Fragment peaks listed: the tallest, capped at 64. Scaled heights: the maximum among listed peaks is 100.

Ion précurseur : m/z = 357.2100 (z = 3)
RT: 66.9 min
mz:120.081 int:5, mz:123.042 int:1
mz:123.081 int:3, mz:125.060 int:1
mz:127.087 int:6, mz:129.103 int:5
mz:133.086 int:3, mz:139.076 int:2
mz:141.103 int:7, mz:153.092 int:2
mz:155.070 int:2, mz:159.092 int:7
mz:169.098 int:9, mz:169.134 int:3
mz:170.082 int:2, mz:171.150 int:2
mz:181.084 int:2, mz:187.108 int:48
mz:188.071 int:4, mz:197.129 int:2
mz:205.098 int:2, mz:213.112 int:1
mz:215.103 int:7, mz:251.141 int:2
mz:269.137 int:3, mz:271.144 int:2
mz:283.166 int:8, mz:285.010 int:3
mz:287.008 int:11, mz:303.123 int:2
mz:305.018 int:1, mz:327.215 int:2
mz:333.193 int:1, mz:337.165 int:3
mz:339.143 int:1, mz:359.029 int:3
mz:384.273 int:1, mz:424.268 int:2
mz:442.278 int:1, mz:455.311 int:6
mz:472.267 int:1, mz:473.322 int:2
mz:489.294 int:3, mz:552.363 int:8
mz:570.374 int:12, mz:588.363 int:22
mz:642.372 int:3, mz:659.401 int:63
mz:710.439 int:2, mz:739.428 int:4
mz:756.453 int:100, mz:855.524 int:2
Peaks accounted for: 205.098 = y1+; 333.193 = y2+; 489.294 = y3+; 588.363 = y4+; 659.401 = y5+; 756.453 = y6+; 855.524 = y7+; 215.103 = b2+; 472.267 = y3-NH3+; 642.372 = y5-NH3+; 739.428 = y6-NH3+; 187.108 = a2+; 141.103 = int. PA-CO; 169.098 = int. PA; 169.134 = int. VP-CO; 197.129 = int. VP; 327.215 = int. AVR; 384.273 = int. VRK; 424.268 = int. PAVR; 455.311 = int. AVRK; 552.363 = int. PAVRK; 159.092 = immonium W
Best candidate: DVVPAVRKW - confident
Mods: none
Precursor mass error: +0.1 ppm
Cleavages seen: 7 of 8
From protein: Enolase-phosphatase E1 (ENOPH1, Q9UHY7)
Species: Homo sapiens
Precursor neutral mass: 1068.608 Da

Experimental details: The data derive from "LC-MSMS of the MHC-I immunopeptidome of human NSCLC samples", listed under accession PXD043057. The sample is from Homo sapiens. No enzymatic digestion preceded the measurement of these peptides. The measurements were made on orbitrap.